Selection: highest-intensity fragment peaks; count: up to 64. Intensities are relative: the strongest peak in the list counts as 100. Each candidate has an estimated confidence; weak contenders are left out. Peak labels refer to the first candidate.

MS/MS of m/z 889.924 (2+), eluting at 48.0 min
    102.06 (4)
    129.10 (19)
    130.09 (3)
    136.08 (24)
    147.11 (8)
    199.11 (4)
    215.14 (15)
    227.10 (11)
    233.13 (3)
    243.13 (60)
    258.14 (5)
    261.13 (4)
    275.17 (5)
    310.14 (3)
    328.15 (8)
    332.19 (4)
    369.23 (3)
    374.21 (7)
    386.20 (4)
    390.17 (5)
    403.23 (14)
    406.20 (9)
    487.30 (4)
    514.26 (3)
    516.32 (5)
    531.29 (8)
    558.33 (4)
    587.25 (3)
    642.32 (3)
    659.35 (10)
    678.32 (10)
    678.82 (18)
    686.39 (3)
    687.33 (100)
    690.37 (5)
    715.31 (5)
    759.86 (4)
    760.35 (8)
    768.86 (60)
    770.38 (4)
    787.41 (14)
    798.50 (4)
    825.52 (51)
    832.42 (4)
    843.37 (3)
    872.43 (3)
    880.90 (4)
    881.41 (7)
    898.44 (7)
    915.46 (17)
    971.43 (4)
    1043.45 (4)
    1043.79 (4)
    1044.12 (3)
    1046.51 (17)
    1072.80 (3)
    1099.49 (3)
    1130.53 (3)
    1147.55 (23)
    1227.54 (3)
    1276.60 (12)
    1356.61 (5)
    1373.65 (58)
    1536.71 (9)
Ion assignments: imm. E (102.06); y1-H2O (129.10); y1-NH3 (130.09); imm. Y (136.08); y1 (147.11); int(PE-CO) (199.11); a2 (215.14); int(PE) (227.10); int(YP-CO) (233.13); b2 (243.13); y2-NH3 (258.14); int(YP) (261.13); y2 (275.17); int(PET-H2O) (310.14); int(PET) (328.15); y3-NH3 (386.20); int(EYP) (390.17); y3 (403.23); b3 (406.20); y4-NH3 (514.26); y4 (531.29); int(PETMQ) (587.25); y5-NH3 (642.32); y5 (659.35); y11-H2O++ (678.32); y11-NH3++ (678.82); y11++ (687.33); int(PETMQQ) (715.31); y12-H2O++ (759.86); y12-NH3++ (760.35); y12++ (768.86); y6-NH3 (770.38); y6 (787.41); precursor-NH3++ (881.41); y7-NH3 (898.44); y7 (915.46); y8 (1046.51); y9-NH3 (1130.53); y9 (1147.55); y10 (1276.60); y11-NH3 (1356.61); y11 (1373.65); y12 (1536.71)
Leading candidate: IEYPETMQQQQQQK - secure, 99%
Chemical formula: C75H119N21O27S
Monoisotopic mass: 1777.8305 Da
Bonds covered: 12 of 13
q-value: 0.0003
Order taken from the database: I1-E2

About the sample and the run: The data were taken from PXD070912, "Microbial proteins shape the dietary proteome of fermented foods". The peptides come from proteins digested with trypsin. Data were collected with HCD fragmentation on Orbitrap Exploris 480.